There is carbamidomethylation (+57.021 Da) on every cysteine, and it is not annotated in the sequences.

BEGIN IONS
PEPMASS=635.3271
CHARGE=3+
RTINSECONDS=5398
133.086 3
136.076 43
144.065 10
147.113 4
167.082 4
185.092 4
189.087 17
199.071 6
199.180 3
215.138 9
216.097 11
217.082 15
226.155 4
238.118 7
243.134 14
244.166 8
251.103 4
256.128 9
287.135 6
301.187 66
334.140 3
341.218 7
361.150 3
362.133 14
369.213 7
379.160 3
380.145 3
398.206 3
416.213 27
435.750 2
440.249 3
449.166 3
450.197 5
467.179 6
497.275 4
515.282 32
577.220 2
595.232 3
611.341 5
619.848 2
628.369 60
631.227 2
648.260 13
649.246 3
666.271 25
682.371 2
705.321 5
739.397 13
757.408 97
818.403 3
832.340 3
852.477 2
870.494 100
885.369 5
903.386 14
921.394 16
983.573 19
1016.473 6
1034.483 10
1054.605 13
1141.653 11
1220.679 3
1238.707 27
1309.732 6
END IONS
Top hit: DTYSQAPSAILELVDGPK (99%)
Mods: none | Molecular formula: C84H134N20O30 | Backbone bonds with an ion: 16 of 17 | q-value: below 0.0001 | Taxon: Sordaria macrospora
Peak identities:
870.494 y8
757.408 y7
301.187 y3
628.369 y6
136.076 imm. Y
515.282 y5
1238.707 y12
416.213 y4
666.271 b6
983.573 y9
189.087 a2
921.394 b9
217.082 b2
903.386 b9-H2O
243.134 internal LE
362.133 b3-H2O
1054.605 y10
648.260 b6-H2O
739.397 y7-H2O
1141.653 y11
216.097 internal SQ
1034.483 b10
215.138 internal LE-CO
256.128 internal APS
244.166 y2
238.118 internal APS-H2O
369.213 internal PSAI
287.135 internal SQA
1016.473 b10-H2O
199.071 b2-H2O
1309.732 y13
467.179 b4
611.341 y6-NH3
450.197 internal YSQA
167.082 internal PS-H2O
185.092 internal PS
147.113 y1
226.155 y2-H2O
497.275 y5-H2O
251.103 internal YS
361.150 internal YSQ-H2O
649.246 b6-NH3
1220.679 y12-H2O
832.340 b8-H2O
398.206 y4-H2O
595.232 b5
380.145 b3
379.160 internal YSQ
449.166 b4-H2O
435.750 y8²⁺
619.848 y12²⁺
852.477 y8-H2O
577.220 b5-H2O

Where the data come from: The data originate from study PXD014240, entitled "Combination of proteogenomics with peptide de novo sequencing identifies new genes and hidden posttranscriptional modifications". Source organism: Sordaria macrospora. Sample conditions: strain: R19027 (wild type); genotype: wild type; genome: PRJNA391581; material: mycelium; time: 7 days; medium: BMM liquid medium; method: trypsin digestion, pH 8. Proteolysis was carried out with trypsin.